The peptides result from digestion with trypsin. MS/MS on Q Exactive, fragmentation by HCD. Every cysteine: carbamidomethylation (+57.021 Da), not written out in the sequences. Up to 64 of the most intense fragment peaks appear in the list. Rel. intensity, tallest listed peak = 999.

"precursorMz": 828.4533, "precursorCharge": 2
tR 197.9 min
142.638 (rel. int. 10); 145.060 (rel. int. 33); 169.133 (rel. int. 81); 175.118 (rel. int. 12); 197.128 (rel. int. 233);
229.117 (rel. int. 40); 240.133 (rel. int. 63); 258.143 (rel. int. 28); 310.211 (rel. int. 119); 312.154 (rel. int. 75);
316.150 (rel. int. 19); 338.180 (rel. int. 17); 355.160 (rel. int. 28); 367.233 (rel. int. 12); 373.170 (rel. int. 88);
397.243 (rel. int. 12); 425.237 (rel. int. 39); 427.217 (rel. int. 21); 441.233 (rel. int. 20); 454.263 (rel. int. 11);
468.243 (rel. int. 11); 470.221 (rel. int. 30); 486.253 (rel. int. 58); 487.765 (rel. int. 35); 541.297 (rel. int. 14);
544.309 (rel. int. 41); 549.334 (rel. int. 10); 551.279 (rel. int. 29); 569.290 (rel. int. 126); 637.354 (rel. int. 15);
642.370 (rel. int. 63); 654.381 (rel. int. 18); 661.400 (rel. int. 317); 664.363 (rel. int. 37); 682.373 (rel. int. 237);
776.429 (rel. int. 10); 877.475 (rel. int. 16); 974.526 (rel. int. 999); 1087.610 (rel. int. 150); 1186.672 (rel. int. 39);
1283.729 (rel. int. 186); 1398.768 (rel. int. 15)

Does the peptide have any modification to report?
No, none to report.

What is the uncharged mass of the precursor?
Evaluating 2 × (m/z − 1.00728) gives 1654.892 Da.

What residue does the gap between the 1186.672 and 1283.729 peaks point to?
The distance between the peaks is 97.057, which fits the residue mass of proline (P), 97.053.

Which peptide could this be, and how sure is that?
- GSLDPVIPTDPLIYR	99%

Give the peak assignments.
974.526 -> y8 | 661.400 -> y5 | 682.373 -> b7 | 197.128 -> PV internal | 1283.729 -> y11 | 1087.610 -> y9 | 569.290 -> b6 | 310.211 -> PVI internal | 373.170 -> b4 | 169.133 -> PV-CO internal | 312.154 -> DPV internal | 240.133 -> b3-H2O | 642.370 -> y11^2 | 544.309 -> y9^2 | 229.117 -> LD internal | 425.237 -> LDPV internal | 1186.672 -> y10 | 664.363 -> b7-H2O | 487.765 -> y8^2 | 145.060 -> b2 | 470.221 -> b5 | 551.279 -> b6-H2O | 258.143 -> b3 | 355.160 -> b4-H2O | 427.217 -> IPTD internal | 316.150 -> SLD internal | 654.381 -> a7 | 338.180 -> y2 | 877.475 -> y7 | 637.354 -> PTDPLI internal | 1398.768 -> y12 | 541.297 -> a6 | 175.118 -> y1 | 776.429 -> y6

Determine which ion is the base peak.
Ion y8 is the peak at m/z 974.526: the last 8 residues (PTDPLIYR), charge 1+.

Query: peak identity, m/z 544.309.
At m/z 544.309 the ion is y9^2, which denotes the last 9 residues (IPTDPLIYR), charge 2+.

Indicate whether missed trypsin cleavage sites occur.
Zero.